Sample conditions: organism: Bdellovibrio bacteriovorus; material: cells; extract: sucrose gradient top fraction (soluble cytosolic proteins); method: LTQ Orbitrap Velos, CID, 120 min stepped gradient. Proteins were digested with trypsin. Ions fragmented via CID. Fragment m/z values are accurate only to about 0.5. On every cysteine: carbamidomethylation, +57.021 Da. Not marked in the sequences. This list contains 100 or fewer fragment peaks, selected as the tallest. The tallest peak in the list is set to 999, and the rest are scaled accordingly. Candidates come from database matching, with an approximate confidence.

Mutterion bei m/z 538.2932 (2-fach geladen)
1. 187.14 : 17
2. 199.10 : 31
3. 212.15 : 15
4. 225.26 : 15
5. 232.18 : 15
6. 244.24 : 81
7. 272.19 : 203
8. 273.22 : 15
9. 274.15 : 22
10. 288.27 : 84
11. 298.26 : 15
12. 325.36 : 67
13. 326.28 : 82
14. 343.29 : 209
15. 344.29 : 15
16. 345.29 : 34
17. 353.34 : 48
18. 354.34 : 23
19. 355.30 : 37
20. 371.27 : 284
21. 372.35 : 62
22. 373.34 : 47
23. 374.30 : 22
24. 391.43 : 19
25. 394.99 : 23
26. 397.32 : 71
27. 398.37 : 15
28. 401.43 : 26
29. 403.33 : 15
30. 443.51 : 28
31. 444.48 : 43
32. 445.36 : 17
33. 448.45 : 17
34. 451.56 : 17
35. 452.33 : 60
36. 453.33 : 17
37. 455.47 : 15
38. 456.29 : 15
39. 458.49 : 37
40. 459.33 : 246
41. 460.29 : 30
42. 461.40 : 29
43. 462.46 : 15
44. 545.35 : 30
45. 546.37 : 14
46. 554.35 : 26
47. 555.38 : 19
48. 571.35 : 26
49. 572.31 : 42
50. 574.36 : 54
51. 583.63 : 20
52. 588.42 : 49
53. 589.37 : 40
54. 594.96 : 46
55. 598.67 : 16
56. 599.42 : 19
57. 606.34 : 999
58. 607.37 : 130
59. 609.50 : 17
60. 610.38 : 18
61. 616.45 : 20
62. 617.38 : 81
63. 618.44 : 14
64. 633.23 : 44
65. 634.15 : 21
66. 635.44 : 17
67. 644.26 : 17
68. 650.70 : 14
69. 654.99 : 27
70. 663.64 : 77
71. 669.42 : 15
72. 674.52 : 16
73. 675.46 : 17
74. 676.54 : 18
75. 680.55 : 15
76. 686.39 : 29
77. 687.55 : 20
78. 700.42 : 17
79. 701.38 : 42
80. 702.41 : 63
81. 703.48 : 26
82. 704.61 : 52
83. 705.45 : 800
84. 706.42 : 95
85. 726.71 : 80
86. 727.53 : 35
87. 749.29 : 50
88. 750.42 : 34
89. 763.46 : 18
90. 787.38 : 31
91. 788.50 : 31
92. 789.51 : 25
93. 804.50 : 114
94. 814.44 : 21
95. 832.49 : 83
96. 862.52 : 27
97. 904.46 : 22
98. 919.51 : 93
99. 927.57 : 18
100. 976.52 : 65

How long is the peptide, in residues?
A total of 10 residues.

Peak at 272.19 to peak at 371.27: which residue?
Gap of 99.08 observed, consistent with residue mass 99.07 for valine (V).

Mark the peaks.
mz,ion
459.33,y4
606.34,y5 +F
705.45,y6 +V
804.50,y7 +V
919.51,y8 +D
976.52,y9 +G
272.19,b3 +VGD
371.27,b4 +V
617.38,b6 +VF
832.49,b8 +SQ
355.30,y3-NH3
588.42,y5-H2O
452.33,b5-H2O
686.39,b7-H2O
814.44,b8-H2O
343.29,a4
244.24,y2 or a3
453.33,b5-H2O isotope
607.37,y5 isotope
618.44,b6 isotope
706.42,y6 isotope

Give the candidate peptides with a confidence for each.
VGDVVFSQPK (99%)

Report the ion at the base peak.
mz=606.34; ion=y5; description=the last 5 residues (FSQPK), charge 1+

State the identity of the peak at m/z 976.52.
The m/z 976.52 peak is y9, meaning the last 9 residues (GDVVFSQPK), charge 1+.